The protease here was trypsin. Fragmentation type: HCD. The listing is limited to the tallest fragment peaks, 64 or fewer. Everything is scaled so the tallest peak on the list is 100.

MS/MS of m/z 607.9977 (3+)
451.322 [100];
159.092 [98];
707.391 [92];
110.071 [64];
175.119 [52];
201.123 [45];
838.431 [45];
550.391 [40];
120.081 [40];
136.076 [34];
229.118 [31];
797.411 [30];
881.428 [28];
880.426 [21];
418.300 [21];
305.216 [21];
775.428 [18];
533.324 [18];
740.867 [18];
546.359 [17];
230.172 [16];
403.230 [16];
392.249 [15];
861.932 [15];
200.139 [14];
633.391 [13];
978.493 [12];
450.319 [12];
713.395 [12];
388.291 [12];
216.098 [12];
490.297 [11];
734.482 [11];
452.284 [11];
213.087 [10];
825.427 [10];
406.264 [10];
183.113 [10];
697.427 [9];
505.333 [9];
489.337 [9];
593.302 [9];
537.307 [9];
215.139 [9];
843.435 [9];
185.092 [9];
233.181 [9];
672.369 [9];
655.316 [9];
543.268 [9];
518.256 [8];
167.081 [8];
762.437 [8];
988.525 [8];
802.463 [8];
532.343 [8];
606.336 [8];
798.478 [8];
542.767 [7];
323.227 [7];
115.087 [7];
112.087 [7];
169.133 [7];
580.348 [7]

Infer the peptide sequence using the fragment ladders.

The precursor sits at m/z 607.9977 with charge 3+, so the neutral mass is 1820.971 Da.

Start at 19.018 (water plus a proton) and follow the y series from the C-terminus:
y1 451.322: +432.304 = K(+304.21)
y2 550.391: +99.069 = V
y3 697.427: +147.036 = M(+15.99)
y4 798.478: +101.051 = T
End of the y ladder to MH+: 1023.50 = an unresolved gap

b ladder, starting at 1.007 for a proton, read from the N-terminus:
b1 392.249: +391.242 = S with the terminal +304.21
b2 505.333: +113.084 = L/I
b4 707.391: +202.058 = a gap, perhaps A + M, or D + S
b5 838.431: +131.040 = M

From b 838.431, y 798.478 and the neutral mass: 186.08 = W

What the steps support is (tmtpro)-SL[gap 202.058]MWTM(ox)VK(tmtpro); they leave the rest open. I and L are not distinguished.

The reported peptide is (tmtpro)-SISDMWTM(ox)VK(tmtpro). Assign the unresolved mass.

202.058 Da is SD, whose residues add up to 202.059.
Peptide mass: 1820.966 Da (calculated).

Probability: 0.99
Assignments: 159.092 [imm(W)], 305.216 [whole tag], 392.249 [b1], 451.322 [y1], 505.333 [b2], 550.391 [y2], 697.427 [y3], 707.391 [b4], 734.482 [y4-CH4SO], 798.478 [y4], 838.431 [b5]